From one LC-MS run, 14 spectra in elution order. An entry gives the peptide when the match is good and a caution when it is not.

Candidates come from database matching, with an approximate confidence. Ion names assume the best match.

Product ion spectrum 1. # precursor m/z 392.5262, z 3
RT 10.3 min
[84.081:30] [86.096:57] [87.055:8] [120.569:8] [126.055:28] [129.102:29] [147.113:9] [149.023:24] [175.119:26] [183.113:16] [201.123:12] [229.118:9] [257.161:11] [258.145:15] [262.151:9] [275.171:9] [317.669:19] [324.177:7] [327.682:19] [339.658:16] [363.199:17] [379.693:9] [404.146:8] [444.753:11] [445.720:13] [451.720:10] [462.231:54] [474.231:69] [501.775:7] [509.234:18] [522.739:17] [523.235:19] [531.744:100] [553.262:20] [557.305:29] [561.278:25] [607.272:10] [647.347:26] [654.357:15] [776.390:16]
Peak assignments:
y1 +R: 175.119
y4 +ASE: 462.231
y5 +K(cam): 647.347
y5^2: 324.177
y6 +E: 776.390
y7^2 +N: 445.720
y8^2 +G: 474.231
y9^2 +D: 531.744
b2 +LD: 229.118
y6-18^2: 379.693
y9-18^2: 522.739
y9-17^2: 523.235
a2: 201.123
a3: 258.145
int K(cam)A: 257.161
L/I immonium: 86.096
N immonium: 87.055
Putative peptide: LDGNEK(cam)ASER 75%

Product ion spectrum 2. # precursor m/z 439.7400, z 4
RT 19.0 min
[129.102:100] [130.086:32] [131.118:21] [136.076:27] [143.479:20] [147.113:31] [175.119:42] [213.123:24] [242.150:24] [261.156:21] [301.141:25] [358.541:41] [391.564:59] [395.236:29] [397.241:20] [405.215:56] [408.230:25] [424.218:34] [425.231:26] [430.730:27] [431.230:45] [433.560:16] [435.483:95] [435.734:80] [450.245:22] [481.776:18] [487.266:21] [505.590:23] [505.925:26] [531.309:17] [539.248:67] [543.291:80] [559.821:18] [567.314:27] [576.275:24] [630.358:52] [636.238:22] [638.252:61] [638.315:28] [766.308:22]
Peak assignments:
y1 +K: 147.113
y2 +N: 261.156
y3 +Y: 424.218
y4 +D: 539.248
y5 +V: 638.315
y12^3: 505.590
y13^3 +L: 543.291
b9^2: 559.821
y1-18: 129.102
y1-17: 130.086
p-17^4: 435.483
Y immonium: 136.076
p-17^4+i: 435.734
y12^3+i: 505.925
Putative peptide: KLSQEH(cam)KPLVDYNK 20%; or KLSQEHK(cam)PLVDYNK 20%; or K(cam)LSQEHKPLVDYNK 10%; or KLSQE(cam)HKPLVDYNK 10%
The doubt is over which residue is modified.

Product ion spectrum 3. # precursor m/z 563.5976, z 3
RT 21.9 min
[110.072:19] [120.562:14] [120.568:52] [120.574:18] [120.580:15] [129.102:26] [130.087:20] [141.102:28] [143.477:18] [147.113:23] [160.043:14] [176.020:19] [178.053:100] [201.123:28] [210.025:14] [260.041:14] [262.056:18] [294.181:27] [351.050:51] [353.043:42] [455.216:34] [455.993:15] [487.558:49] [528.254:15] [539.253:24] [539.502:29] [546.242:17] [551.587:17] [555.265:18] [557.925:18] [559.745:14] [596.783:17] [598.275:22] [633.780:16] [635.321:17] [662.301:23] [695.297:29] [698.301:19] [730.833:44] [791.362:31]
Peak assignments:
y1 +K: 147.113
y2 +F: 294.181
y9^2: 528.254
y10^2 +H: 596.783
y11^2 +M: 662.301
y12^2 +H: 730.833
y12^3: 487.558
b11^2: 633.780
b12^2 +E: 698.301
y1-18: 129.102
y1-17: 130.087
a2: 201.123
p-17^3: 557.925
H immonium: 110.072
Putative peptide: VEHMHSTSKNDEFK 99%

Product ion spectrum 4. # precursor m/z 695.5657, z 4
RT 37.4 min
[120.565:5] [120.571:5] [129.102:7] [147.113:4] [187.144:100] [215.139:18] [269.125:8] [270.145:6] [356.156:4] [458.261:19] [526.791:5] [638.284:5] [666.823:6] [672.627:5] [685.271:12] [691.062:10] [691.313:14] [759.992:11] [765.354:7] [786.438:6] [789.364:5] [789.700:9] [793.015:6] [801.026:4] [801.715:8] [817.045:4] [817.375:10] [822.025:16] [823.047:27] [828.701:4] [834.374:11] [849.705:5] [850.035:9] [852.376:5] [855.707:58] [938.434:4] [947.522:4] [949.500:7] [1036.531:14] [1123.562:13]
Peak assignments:
y1 +K: 147.113
y5: 638.284
y7 +DV: 852.376
y13^2: 765.354
y16^3 +YRS(ph): 672.627
y18^3 +FD: 759.992
y19^3 +V: 793.015
y20^3 +S: 822.025
y21^3 +T: 855.707
b2 +TL: 215.139
y1-18: 129.102
y7-18: 834.374
a2: 187.144
p-18^4: 691.062
p-17^4: 691.313
Putative peptide: TLTSVFDYRS(ph)PNKSNHDVNETM(ox)K 50%; or TLTS(ph)VFDYRSPNKSNHDVNETM(ox)K 20%; or TLT(ph)SVFDYRSPNKSNHDVNETM(ox)K 10%; or TLTSVFDY(ph)RSPNKSNHDVNETM(ox)K 10%
The doubt is over which residue is modified.

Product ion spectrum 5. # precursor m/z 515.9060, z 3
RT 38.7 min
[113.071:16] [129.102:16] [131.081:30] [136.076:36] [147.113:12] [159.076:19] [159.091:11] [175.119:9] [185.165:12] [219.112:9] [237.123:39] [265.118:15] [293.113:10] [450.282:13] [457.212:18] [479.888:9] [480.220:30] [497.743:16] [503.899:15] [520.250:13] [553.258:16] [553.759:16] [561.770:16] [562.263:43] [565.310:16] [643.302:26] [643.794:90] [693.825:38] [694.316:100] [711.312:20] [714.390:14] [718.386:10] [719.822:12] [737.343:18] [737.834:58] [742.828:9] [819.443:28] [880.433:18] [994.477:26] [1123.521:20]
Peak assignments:
y1 +K: 147.113
y3 +RF: 450.282
y4 +N(deam): 565.310
y6 +WE: 880.433
y7 +N: 994.477
y7^2: 497.743
y8 +E: 1123.521
y8^2: 562.263
y9^2 +Y: 643.794
y10^2 +T: 694.316
y11^2 +S: 737.834
b2 +AS: 159.076
y1-18: 129.102
y8-18^2: 553.258
a2: 131.081
int TY-28: 237.123
int TY: 265.118
int YE: 293.113
Y immonium: 136.076
W immonium: 159.091
y8-18^2+i: 553.759
Putative peptide: ASTYENWEN(deam)RFK 99%

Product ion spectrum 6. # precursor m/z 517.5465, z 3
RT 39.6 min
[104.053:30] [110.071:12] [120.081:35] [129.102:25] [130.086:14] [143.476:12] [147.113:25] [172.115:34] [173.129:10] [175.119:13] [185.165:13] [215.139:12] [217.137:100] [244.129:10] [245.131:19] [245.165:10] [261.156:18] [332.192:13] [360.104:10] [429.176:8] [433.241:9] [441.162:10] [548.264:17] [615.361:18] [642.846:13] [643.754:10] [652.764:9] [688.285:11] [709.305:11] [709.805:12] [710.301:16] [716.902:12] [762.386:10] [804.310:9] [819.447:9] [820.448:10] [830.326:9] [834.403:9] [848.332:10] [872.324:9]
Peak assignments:
y1 +K: 147.113
y2 +N: 261.156
y3 +A: 332.192
y4 +T: 433.241
y5 +D: 548.264
y7 +FE(al): 848.332
y12^2: 710.301
b2 +ML: 245.131
y1-18: 129.102
y1-17: 130.086
y2-17: 244.129
y7-18: 830.326
a2: 217.137
int EDD: 360.104
M immonium: 104.053
F immonium: 120.081
Putative peptide: MLEDDVFEDTANK plus an aluminium ion in place of three protons (+23.958 Da), site not determined 90%

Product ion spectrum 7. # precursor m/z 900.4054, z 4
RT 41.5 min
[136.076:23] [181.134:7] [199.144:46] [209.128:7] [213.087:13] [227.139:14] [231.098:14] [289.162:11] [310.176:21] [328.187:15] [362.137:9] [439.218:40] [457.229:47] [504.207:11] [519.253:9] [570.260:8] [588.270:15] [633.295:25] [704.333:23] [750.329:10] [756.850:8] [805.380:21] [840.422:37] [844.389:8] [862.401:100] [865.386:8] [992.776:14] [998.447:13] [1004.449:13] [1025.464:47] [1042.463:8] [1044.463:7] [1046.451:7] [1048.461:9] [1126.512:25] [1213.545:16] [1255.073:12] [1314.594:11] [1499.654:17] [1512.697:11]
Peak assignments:
y2 +NR: 289.162
y4 +TE: 519.253
y5 +N: 633.295
y6 +A: 704.333
y7 +T: 805.380
y8 +G: 862.401
y9 +Y: 1025.464
y10 +T: 1126.512
y11 +S: 1213.545
y12 +T: 1314.594
y14 +PT: 1512.697
y14^2: 756.850
y27^3: 1004.449
b2 +(ac)-AL: 227.139
b3 +T: 328.187
b4 +E: 457.229
b5 +M: 588.270
y8-18: 844.389
b2-18: 209.128
b3-18: 310.176
b4-18: 439.218
b5-18: 570.260
a2: 199.144
int PD: 213.087
int TE: 231.098
int TEM: 362.137
int PDYQ: 504.207
Y immonium: 136.076
Putative peptide: (ac)-ALTEMPDYQAADERPNNQPTTSTYGTANTENR 40%

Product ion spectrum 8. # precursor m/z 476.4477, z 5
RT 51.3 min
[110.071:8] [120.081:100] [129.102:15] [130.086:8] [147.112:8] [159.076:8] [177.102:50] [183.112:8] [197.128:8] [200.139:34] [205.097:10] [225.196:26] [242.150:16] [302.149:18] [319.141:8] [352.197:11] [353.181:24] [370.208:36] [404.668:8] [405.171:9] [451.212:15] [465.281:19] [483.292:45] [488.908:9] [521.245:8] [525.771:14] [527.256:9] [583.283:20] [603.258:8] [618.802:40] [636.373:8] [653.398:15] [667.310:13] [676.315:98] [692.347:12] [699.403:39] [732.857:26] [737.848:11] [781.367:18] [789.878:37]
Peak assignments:
y1 +K: 147.112
y6: 692.347
y9^2 +TEK: 525.771
y10^2 +D: 583.283
y11^2 +A: 618.802
y12^2 +D: 676.315
y12^3: 451.212
y13^2 +I: 732.857
y13^3: 488.908
y14^2 +N: 789.878
b2 +QL: 242.150
b3 +Q: 370.208
b4 +L: 483.292
b6 +LG: 653.398
y1-18: 129.102
y1-17: 130.086
y2-18: 200.139
y12-18^2: 667.310
y14-17^2: 781.367
b3-18: 352.197
b3-17: 353.181
b4-18: 465.281
b6-17: 636.373
int GF-28: 177.102
int GF: 205.097
int GFN: 319.141
H immonium: 110.071
F immonium: 120.081
Putative peptide: QLQLLGFNIDADTEKHEHAAK 75%

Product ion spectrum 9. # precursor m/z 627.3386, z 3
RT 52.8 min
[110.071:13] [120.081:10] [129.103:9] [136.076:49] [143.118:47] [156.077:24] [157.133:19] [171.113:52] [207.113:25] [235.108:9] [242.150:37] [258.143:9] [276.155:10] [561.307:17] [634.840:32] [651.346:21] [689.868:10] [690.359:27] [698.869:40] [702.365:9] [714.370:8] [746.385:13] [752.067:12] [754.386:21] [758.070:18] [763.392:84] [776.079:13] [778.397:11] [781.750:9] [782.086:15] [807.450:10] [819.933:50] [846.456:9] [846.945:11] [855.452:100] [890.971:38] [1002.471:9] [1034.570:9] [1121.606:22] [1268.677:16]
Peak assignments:
y7: 807.450
y9 +NL: 1034.570
y10 +S: 1121.606
y10^2: 561.307
y11 +F: 1268.677
y11^2: 634.840
y12^2 +Q: 698.869
y13^2 +E: 763.392
y14^2 +L: 819.933
y15^2 +A: 855.452
y16^2 +A: 890.971
b2 +VA: 171.113
b3 +A: 242.150
y12-18^2: 689.868
y12-17^2: 690.359
y13-18^2: 754.386
y15-18^2: 846.456
y15-17^2: 846.945
a2: 143.118
int FS-28: 207.113
int FS: 235.108
H immonium: 110.071
F immonium: 120.081
Putative peptide: VAALEQFSNLGPNKHVR 75%

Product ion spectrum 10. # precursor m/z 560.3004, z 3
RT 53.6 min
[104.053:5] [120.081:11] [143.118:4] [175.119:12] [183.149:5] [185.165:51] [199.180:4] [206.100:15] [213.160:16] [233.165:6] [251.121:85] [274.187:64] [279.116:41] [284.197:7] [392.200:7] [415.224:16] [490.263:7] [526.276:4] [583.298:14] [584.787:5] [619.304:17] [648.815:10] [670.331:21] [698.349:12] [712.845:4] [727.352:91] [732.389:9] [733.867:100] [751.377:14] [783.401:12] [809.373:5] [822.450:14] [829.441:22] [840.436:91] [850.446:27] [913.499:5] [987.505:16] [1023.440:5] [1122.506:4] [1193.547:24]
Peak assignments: no ion series assigned
Putative peptide: unassigned

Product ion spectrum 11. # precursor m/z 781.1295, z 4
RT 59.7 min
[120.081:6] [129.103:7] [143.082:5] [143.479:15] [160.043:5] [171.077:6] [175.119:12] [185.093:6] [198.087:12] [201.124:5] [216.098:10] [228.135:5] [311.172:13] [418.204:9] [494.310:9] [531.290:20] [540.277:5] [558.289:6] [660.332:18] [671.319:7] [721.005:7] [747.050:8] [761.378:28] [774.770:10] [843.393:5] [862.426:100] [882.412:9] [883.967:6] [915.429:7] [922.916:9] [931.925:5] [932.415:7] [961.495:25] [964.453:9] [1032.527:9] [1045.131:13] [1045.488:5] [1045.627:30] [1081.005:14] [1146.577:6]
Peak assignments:
y1 +R: 175.119
y3 +QD: 418.204
y4 +L: 531.290
y5 +E: 660.332
y6 +T: 761.378
y7 +T: 862.426
y8 +V: 961.495
y9 +A: 1032.527
y10 +N: 1146.577
b2 +(cam)-GT: 216.098
b5 +LQT: 558.289
b16^2: 931.925
b18^2 +LN: 1045.488
b19^2 +A: 1081.005
b2-18: 198.087
b3-18: 311.172
b5-18: 540.277
b6-18: 671.319
b16-18^2: 922.916
int VT: 201.124
int NI: 228.135
Putative peptide: (cam)-GTLQTMMAENIRDNTELNAVTTELQDR 35%

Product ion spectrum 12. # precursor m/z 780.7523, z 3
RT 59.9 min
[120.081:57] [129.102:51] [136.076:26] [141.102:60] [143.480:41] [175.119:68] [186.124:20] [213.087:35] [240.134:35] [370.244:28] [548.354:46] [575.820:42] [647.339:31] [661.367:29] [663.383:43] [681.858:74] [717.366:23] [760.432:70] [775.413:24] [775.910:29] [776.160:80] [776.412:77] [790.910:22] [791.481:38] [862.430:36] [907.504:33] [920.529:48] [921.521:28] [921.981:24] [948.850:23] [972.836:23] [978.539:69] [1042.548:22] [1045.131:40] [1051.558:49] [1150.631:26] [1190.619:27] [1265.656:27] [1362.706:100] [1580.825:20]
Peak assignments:
y1 +R: 175.119
y4 +FLL: 548.354
y5 +D: 663.383
y6 +K: 791.481
y7 +E: 920.529
y8 +M: 1051.558
y9 +V: 1150.631
y9^2: 575.820
y10 +D: 1265.656
y11 +P: 1362.706
y11^2: 681.858
y13 +FA: 1580.825
y13^2: 790.910
y15^2 +YV: 921.981
y17^2 +IQ: 1042.548
b3 +K(cam)AI: 370.244
b5 +QY: 661.367
b6 +V: 760.432
b7 +F: 907.504
b8 +A: 978.539
b10 +PD: 1190.619
b2-17: 240.134
b2-18^2: 120.081
int PD: 213.087
Y immonium: 136.076
Putative peptide: K(cam)AIQYVFAPDVMEKDFLLR 50%; or (cam)-KAIQYVFAPDVMEKDFLLR 35%
The doubt is over which residue is modified.

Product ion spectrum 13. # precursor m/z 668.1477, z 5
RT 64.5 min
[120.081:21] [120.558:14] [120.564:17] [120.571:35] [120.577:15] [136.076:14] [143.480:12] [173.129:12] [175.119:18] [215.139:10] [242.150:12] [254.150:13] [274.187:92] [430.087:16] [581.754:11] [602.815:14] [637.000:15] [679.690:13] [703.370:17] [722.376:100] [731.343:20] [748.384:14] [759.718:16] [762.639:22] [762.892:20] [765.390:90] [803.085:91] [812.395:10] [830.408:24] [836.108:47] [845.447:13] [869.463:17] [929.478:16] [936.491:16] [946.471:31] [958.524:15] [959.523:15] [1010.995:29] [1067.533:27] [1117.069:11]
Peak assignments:
y1 +R: 175.119
y2 +V: 274.187
y15^3: 637.000
y16^3 +Q: 679.690
y17^3 +A: 703.370
y18^3 +G: 722.376
y19^3 +E: 765.390
y20^3 +L: 803.085
y21^3 +V: 836.108
y24^3 +MAV: 936.491
b7: 731.343
b8 +V: 830.408
b9 +V: 929.478
b3-18: 254.150
b8-18: 812.395
int IQ: 242.150
Y immonium: 136.076
Putative peptide: ASIQEMAVVLEGAQC(cam)IIGYRVDRLHHDVR at M+1 90%

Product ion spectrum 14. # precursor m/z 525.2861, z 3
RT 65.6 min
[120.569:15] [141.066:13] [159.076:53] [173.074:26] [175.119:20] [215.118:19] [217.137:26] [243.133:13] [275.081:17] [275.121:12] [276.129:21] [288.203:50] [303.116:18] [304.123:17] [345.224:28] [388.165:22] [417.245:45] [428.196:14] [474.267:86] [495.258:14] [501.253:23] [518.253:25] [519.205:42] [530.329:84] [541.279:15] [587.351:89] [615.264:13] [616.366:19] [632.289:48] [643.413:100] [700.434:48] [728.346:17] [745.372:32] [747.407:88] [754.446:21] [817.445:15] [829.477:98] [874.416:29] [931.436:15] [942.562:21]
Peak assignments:
y1 +R: 175.119
y2 +L: 288.203
y3 +E(cam): 474.267
y4 +L: 587.351
y5 +L: 700.434
y6 +E: 829.477
y7 +L: 942.562
b4: 519.205
b5 +L: 632.289
b6 +L: 745.372
b7 +E: 874.416
b5-17: 615.264
b6-17: 728.346
a2: 217.137
int LE: 243.133
int NC(cam): 275.081
int INC(cam): 388.165
Putative peptide: MINC(cam)LLELLE(cam)LR 45%; or MINC(cam)LLE(cam)LLELR 30%
The doubt is over which residue is modified.

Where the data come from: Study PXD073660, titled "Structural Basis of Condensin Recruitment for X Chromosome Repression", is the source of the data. Species sampled: Caenorhabditis elegans. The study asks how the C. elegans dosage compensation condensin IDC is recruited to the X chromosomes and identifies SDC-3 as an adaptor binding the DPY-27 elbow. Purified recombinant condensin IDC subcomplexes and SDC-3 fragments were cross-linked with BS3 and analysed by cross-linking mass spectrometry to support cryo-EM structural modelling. The sample: treatment: BS3 cross-linking; dose: 0.5 mM BS3; extract: in-gel trypsin digest of cross-linked bands. Digest: trypsin. Acquisition was done on Orbitrap Ascend.